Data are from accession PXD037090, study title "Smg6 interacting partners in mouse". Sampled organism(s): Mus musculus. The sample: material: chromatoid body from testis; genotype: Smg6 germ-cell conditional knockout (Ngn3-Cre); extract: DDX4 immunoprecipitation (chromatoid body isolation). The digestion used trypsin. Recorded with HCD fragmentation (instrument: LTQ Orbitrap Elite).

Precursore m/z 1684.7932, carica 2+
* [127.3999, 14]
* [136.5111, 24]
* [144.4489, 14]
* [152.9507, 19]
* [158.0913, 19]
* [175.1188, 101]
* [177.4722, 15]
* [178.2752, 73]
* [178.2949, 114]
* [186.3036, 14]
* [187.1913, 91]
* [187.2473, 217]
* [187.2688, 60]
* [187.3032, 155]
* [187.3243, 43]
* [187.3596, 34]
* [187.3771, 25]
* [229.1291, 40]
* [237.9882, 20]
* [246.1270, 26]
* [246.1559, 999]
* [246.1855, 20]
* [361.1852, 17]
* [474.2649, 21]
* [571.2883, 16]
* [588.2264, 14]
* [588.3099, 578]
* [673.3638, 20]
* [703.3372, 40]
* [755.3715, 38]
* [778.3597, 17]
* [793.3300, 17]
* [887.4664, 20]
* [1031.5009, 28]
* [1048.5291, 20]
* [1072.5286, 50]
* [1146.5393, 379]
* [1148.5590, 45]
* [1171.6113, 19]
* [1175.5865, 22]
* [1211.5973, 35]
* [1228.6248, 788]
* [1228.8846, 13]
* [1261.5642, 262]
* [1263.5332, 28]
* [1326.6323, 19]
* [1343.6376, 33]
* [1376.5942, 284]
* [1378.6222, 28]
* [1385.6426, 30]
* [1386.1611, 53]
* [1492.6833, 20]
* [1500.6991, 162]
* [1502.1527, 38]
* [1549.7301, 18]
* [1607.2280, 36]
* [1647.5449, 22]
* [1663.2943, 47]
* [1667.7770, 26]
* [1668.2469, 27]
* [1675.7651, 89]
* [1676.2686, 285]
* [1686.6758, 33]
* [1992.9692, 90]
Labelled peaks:
158.0913  y1-NH3
175.1188  y1
229.1291  y2-NH3
246.1559  y2
361.1852  y3
474.2649  y4
571.2883  y5-NH3
588.3099  y5
703.3372  y6
755.3715  b7
887.4664  y8
1031.5009  b9
1072.5286  y10
1146.5393  b10
1171.6113  y11
1211.5973  y12-NH3
1228.6248  y12
1261.5642  b11
1326.6323  y13-NH3
1343.6376  y13
1376.5942  b12
1385.6426  y24(2+)
1500.6991  y26(2+)
1675.7651  p-H2O(2+)
1676.2686  p-NH3(2+)
1992.9692  y18
Proposed sequence: VGPDTERIYDDDFFQNLDGVANALDNIDAR, almost certain, 99%
Monoisotopic mass: 3367.5593 Da
Mass error: +3.7 ppm
Bonds covered: 18 of 29
Protein match: Ubiquitin-like modifier-activating enzyme 1 (Uba1, Q02053)
Protein positions: 552-581
Neutral mass: 3367.572 Da
Order not fixed by the main ion series: V1-D4, T5-E6, I8-Y9, F13-L17, A21-N22, A23-L24